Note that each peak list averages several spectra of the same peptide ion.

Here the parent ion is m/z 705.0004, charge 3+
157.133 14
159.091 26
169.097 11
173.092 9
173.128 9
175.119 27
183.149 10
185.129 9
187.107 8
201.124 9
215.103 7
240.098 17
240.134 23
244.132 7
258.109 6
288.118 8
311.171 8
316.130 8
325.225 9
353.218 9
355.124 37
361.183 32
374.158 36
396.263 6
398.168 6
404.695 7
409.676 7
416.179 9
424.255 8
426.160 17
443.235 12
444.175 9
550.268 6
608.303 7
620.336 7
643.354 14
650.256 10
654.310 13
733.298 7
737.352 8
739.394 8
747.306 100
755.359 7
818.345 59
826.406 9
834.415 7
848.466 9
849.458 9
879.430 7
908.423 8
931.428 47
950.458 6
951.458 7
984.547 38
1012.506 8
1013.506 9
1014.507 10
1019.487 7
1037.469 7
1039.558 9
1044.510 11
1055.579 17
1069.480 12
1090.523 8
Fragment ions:
  175.119 y1 +R
  361.183 y3 +GE
  650.256 y5 +C[+71.0371]D
  747.306 y6 +P
  374.158 y6++
  818.345 y7 +A
  409.676 y7++
  931.428 y8 +L
  1044.510 y9 +L
  258.109 b2 +EQ
  444.175 b4 +DA
  654.310 b6 +PI
  755.359 b7 +T
  1069.480 b10 +ADQ
  240.098 b2-H2O
  355.124 b3-H2O
  426.160 b4-H2O
  737.352 b7-H2O
  416.179 a4
  157.133 int LA-CO
  169.097 int AP
  173.092 int TA
  185.129 int LA
  288.118 int TAD
Candidates, best first:
#1 EQDAPITADQLLAPC[+71.0371]DGER [99%]
Modified residues: propionamide on C15; Theoretical neutral mass: 2111.9793 Da; Share of listed intensity explained: 57%; Cleavages seen: 11 of 18; Organism: Escherichia coli

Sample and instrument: Derived from Escherichia coli. Frag. method: HCD.